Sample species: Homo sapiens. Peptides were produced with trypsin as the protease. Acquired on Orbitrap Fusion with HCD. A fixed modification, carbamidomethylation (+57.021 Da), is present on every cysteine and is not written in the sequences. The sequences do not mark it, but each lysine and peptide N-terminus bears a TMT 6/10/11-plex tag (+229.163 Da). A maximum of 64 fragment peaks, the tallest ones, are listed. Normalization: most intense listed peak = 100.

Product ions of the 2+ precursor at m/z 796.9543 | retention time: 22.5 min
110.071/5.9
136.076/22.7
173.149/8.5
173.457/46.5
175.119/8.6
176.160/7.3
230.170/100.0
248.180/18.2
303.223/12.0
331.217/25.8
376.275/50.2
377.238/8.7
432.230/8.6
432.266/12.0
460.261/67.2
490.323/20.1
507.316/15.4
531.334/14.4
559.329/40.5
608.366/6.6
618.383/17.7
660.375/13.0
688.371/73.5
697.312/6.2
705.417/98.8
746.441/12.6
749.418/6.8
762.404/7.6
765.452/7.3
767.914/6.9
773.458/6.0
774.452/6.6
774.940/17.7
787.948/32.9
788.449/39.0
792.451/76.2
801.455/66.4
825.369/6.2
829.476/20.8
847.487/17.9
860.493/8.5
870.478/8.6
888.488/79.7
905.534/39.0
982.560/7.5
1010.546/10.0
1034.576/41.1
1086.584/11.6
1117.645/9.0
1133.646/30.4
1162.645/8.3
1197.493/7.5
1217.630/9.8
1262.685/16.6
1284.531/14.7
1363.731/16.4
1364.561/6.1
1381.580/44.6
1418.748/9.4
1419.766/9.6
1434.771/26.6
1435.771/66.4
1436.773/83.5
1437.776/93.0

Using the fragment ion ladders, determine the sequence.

Since the precursor at m/z 796.9543 has charge 2+, its neutral mass is 1591.894 Da.

For the y series, read from the C-terminus and start from water plus a proton (19.018):
y1 376.275: +357.257 = K(+229.16)
y2 507.316: +131.041 = M
y3 608.366: +101.050 = T
y4 705.417: +97.051 = P
y5 792.451: +87.034 = S
y6 905.534: +113.083 = L/I
y7 1034.576: +129.042 = E
y8 1133.646: +99.070 = V
y9 1262.685: +129.039 = E
Step from the final y ion to the whole peptide (MH+): 330.22 = T with the terminal +229.16

b ladder (N-terminus first), start = proton (1.007):
b1 331.217: +330.210 = T with the terminal +229.16
b2 460.261: +129.044 = E
b3 559.329: +99.068 = V
b4 688.371: +129.042 = E
b5 801.455: +113.084 = L/I
b6 888.488: +87.033 = S
b8 1086.584: +198.096 = a gap that fits P + T (order open)
b9 1217.630: +131.046 = M
Final b -> MH+ less water: 357.26 = K(+229.16)

The match is the peptide TEVELSPTMK. Its calculated mass is 1591.890 Da. The ladders do not distinguish L from I.

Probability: 99%
Peak identities:
- 230.170: intact tag
- 303.223: a1
- 331.217: b1
- 376.275: y1
- 432.266: a2
- 460.261: b2
- 507.316: y2
- 531.334: a3
- 559.329: b3
- 608.366: y3
- 660.375: a4
- 688.371: b4
- 705.417: y4
- 773.458: a5
- 787.948: prec-18^2
- 788.449: prec-18^2 iso1
- 792.451: y5
- 801.455: b5
- 860.493: a6
- 870.478: b6-18
- 888.488: b6
- 905.534: y6
- 1034.576: y7
- 1086.584: b8
- 1133.646: y8
- 1217.630: b9
- 1262.685: y9
Probable co-eluting peptide: FIQQTYPSGGEEQAQYCR [z=3] - y1 175.119, b2 490.323, b3 618.383, y5 697.312, b4 746.441, y6 825.369, b5 847.487, b6 1010.546, y10 1197.493, y11 1284.531, y12 1381.580